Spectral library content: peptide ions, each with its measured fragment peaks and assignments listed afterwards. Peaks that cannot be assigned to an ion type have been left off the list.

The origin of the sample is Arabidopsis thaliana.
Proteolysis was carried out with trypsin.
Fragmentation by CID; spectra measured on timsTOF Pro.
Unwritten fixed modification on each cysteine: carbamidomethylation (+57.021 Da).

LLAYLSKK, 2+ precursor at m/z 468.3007
#1 709.435,100 y6
#2 638.398,48 y5
#3 822.513,14 y7
#4 475.334,12 y4
#5 935.609,9 parent
#6 362.243,7 y3
#7 344.231,3 y3-H2O
#8 275.216,2 y2
#9 319.697,2 y5++
#10 411.764,2 y7++
#11 298.218,2 b3
#12 691.430,2 y6-H2O
#13 364.193,2 YLS internal
#14 620.394,2 y5-H2O
Estimated confidence: fairly high, 95%

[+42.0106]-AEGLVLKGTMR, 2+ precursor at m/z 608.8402
#1 804.492,100 y7
#2 300.119,89 b3
#3 592.333,85 y5
#4 705.425,76 y6
#5 464.238,32 y4
#6 413.207,24 b4
#7 552.321,21 y10++
#8 974.599,17 y9
#9 575.292,13 y5-NH3
Estimated confidence: high, 99%

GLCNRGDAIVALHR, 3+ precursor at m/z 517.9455
#1 1381.742,100 y12
#2 595.379,100 y5
#3 844.381,85 b8
#4 496.307,81 y4
#5 773.348,72 b7
#6 957.465,40 b9
#7 691.366,39 y12++
#8 611.356,22 y11++
#9 425.270,17 y3
#10 877.506,14 y8-NH3
#11 1056.549,11 b10
#12 312.186,10 y2
#13 408.242,8 y3-NH3
#14 816.391,8 a8
#15 467.754,6 y9-NH3++
#16 682.865,6 y12-NH3++
#17 779.500,5 y7
#18 422.692,5 b8++
#19 583.297,5 b5-H2O
#20 601.289,4 b5
Estimated confidence: high, 99%

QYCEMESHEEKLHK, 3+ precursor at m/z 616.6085
#1 1556.705,100 y12
#2 1396.665,76 y11
#3 1267.632,76 y10
#4 1136.580,34 y9
#5 1007.541,31 y8
#6 435.138,31 b3-NH3
#7 1701.727,30 b13
#8 1539.683,27 y12-NH3
#9 560.288,24 y9-NH3++
#10 564.180,22 b4-NH3
#11 1719.751,20 y13
#12 460.760,16 y7++
#13 524.192,13 b8-H2O++
#14 689.831,11 y11-H2O++
#15 264.138,10 a2
#16 588.721,9 b9-H2O++
#17 581.213,8 b4
#18 842.855,6 b13-NH3++
Estimated confidence: high, 99%